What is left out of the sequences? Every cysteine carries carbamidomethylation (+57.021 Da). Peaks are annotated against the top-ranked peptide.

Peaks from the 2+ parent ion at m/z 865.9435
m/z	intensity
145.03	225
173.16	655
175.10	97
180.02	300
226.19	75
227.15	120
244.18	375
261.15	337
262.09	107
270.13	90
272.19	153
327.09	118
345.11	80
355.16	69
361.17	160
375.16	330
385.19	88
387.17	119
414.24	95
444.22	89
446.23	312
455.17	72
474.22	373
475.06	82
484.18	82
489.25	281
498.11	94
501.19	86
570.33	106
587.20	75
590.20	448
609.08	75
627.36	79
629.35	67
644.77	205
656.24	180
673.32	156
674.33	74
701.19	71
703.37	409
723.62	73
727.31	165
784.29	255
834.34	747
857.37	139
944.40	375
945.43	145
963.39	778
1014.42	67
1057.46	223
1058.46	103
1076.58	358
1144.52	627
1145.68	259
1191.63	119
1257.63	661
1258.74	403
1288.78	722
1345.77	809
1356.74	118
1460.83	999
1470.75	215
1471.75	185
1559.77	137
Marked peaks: y12+ = 1257.63 | y11+ = 1144.52 | y12+ M+1 = 1258.74 | y9+ = 944.40 | y2+ = 244.18 | b4+ = 474.22 | b2+ = 261.15 | b3+ = 375.16 | a4+ = 446.23 | y11+ M+1 = 1145.68 | y8+ = 784.29 | y10+ = 1057.46 | y14+ = 1470.75 | y14+ M+1 = 1471.75 | b6-H2O+ = 656.24 | y7+ = 727.31 | y9+ M+1 = 945.43 | y2-NH3+ = 227.15 | y13+ = 1356.74 | b5-NH3+ = 570.33 | y10+ M+1 = 1058.46 | y4+ = 414.24 | y5+ = 501.19 | b4+ M+1 = 475.06 | y5-NH3+ = 484.18 | b5+ = 587.20 | y2-H2O+ = 226.19 | b6+ = 674.33 | y12++ = 629.35
Potential peptides:
- LM(ox)NVLSLCGPESGLPK (confidence 99%)
Error: -1.1 ppm
Intensity explained: 41%
Bonds covered: 11 of 15
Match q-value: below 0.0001
From protein: Protein furry homolog-like (FRYL, O94915)
Species: Homo sapiens

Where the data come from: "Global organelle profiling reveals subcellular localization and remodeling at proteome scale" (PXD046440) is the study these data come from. Species listed for the study: Homo sapiens and Human coronavirus OC43. Sample details: strain: HEK293; material: cells. The digesting enzyme was trypsin. Acquisition: HCD on Orbitrap Fusion Lumos. Fragment tolerance: 0.5 m/z.